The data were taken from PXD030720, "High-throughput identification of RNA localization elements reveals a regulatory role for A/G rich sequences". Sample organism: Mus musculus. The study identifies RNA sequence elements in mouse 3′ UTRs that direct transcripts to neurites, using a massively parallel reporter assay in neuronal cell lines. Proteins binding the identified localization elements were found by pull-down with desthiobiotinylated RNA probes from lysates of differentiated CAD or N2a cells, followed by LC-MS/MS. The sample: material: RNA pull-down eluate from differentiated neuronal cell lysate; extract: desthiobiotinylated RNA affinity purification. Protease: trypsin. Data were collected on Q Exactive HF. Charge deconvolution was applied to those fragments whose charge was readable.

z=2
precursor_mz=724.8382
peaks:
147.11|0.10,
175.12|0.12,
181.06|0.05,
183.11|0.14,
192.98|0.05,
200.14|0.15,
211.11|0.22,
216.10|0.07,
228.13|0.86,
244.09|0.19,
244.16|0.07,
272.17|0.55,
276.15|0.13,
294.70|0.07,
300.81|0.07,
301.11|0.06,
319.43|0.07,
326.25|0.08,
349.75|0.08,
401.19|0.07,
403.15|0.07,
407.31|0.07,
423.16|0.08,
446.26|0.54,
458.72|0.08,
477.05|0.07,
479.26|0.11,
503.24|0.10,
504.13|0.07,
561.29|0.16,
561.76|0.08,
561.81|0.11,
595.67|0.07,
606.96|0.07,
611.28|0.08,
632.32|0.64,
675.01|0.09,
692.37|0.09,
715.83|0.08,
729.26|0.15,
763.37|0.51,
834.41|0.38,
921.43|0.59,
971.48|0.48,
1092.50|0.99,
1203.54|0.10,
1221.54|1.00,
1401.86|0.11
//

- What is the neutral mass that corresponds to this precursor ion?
  Using (m/z − 1.00728) × 2, the mass is 1447.662 Da.

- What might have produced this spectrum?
  1) LNEGNSAMAN(deam)GIEK - 0.99

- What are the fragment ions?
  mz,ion
147.11,y1
200.14,a2
211.11,b2-NH3
216.10,int(NE-CO)
228.13,b2
244.09,int(NE)
276.15,y2
301.11,int(NEG)
446.26,y4
561.29,y5
611.28,y12²⁺
632.32,y6
715.83,prec-H2O²⁺
763.37,y7
834.41,y8
921.43,y9
1092.50,y11
1203.54,y12-H2O
1221.54,y12

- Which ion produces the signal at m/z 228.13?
  m/z 228.13 corresponds to b2, i.e. the first 2 residues (LN), charge 1+.

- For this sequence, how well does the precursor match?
  A theoretical m/z of 724.8379 puts the error at +0.4 ppm.